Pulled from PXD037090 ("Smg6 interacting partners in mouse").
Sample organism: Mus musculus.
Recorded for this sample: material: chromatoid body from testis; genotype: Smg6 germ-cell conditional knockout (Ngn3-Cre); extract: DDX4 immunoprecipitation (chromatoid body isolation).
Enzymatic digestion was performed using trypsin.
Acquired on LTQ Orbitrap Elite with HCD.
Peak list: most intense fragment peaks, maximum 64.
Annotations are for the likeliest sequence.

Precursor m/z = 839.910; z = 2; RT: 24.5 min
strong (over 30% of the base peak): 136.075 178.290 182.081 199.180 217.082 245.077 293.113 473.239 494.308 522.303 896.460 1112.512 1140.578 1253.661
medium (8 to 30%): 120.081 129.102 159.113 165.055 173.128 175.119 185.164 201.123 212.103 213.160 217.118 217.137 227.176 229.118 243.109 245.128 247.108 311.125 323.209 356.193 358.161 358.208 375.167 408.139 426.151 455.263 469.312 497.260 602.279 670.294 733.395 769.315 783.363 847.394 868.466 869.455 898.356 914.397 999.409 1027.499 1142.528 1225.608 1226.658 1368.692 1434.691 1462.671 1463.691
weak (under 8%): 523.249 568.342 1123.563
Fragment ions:
  120.081 immonium F
  136.075 immonium Y
  173.128 int IS-28
  182.081 y_1
  199.180 a_2
  201.123 int IS
  212.103 int PN
  217.082 int DE-28
  227.176 b_2
  229.118 int LD
  245.077 int DE
  245.128 int PF
  293.113 y_2-18
  311.125 y_2
  358.161 int LDE
  375.167 int PNY
  408.139 y_3-18
  426.151 y_3
  473.239 int PFLD
  494.308 a_5
  497.260 b_9^2
  522.303 b_5
  602.279 int PFLDE
  733.395 b_7
  783.363 y_6
  868.466 a_8
  896.460 b_8
  1123.563 b_10-17
  1140.578 b_10
  1253.661 b_11
  1368.692 b_12
Peptide matches:
* IISAHPNYPFLDEY: 0.99
Chemical formula: C80H111N17O23
Backbone bonds with an ion: 9 of 13
Protein: Aldo-keto reductase family 1, member C-like (Akr1cl, Q3UXL1)
Residues: 309-322
Taxon: Mus musculus
Measured neutral mass: 1677.805 Da
Order not shown by the fragments: S3-H5, P6-N7